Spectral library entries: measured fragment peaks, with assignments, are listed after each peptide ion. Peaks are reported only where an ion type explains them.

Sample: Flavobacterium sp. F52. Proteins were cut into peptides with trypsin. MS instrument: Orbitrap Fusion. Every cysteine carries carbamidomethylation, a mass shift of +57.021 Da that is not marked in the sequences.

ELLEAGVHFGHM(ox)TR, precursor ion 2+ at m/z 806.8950
Mz:774.896 intensity:100 ann:precursor-CH4SO^2
Mz:797.891 intensity:86 ann:precursor-H2O^2
Mz:686.334 intensity:33 ann:y12^2 isotope
Mz:764.350 intensity:29 ann:y6
Mz:617.278 intensity:23 ann:y5
Mz:901.402 intensity:23 ann:y7
Mz:685.835 intensity:22 ann:y12^2
Mz:849.442 intensity:21 ann:b8
Mz:553.284 intensity:20 ann:y5-CH4SO
Mz:564.768 intensity:18 ann:y10^2
Mz:742.372 intensity:17 ann:y13^2
Mz:653.831 intensity:15 ann:y12-CH4SO^2
Mz:629.802 intensity:15 ann:y11^2 isotope
Mz:837.404 intensity:14 ann:y7-CH4SO
Mz:485.259 intensity:14 ann:b4
Mz:613.315 intensity:13 ann:b6
Mz:629.297 intensity:11 ann:y11^2
Mz:1057.494 intensity:11 ann:y9
Mz:700.352 intensity:8 ann:y6-CH4SO
Mz:500.737 intensity:8 ann:y8^2
Mz:1128.529 intensity:8 ann:y10
Mz:560.259 intensity:8 ann:y4
Mz:338.208 intensity:7 ann:b3-H2O
Mz:529.251 intensity:7 ann:y9^2
Mz:620.279 intensity:6 ann:y11-H2O^2
Mz:215.141 intensity:5 ann:a2
Mz:225.124 intensity:5 ann:b2-H2O
Mz:669.315 intensity:5 ann:b12^2
Mz:1257.574 intensity:5 ann:y11
Mz:556.294 intensity:4 ann:b5
Mz:1064.528 intensity:4 ann:y10-CH4SO
Mz:556.259 intensity:4 ann:y10-NH3^2
Reliability: 99%

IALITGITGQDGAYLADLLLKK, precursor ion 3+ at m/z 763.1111
Mz:939.017 intensity:100 ann:y18^2
Mz:888.496 intensity:77 ann:y17^2
Mz:995.561 intensity:40 ann:y19^2
Mz:803.443 intensity:38 ann:y15^2
Mz:298.213 intensity:26 ann:b3
Mz:800.517 intensity:18 ann:y7
Mz:913.608 intensity:18 ann:y8
Mz:752.925 intensity:16 ann:y14^2
Mz:569.370 intensity:12 ann:b6
Mz:1052.600 intensity:12 ann:y20^2 isotope
Mz:411.296 intensity:12 ann:b4
Mz:1076.673 intensity:11 ann:y9
Mz:388.296 intensity:9 ann:y3
Mz:859.990 intensity:8 ann:y16^2
Mz:348.190 intensity:8 ann:internal-AYL
Mz:501.383 intensity:8 ann:y4
Mz:399.261 intensity:8 ann:internal-ALIT
Mz:383.300 intensity:7 ann:a4
Mz:272.158 intensity:7 ann:internal-ITG
Mz:512.340 intensity:6 ann:b5
Mz:1052.102 intensity:6 ann:y20^2
Mz:757.446 intensity:5 ann:precursor-NH3^3
Mz:457.311 intensity:5 ann:y8^2
Reliability: 99%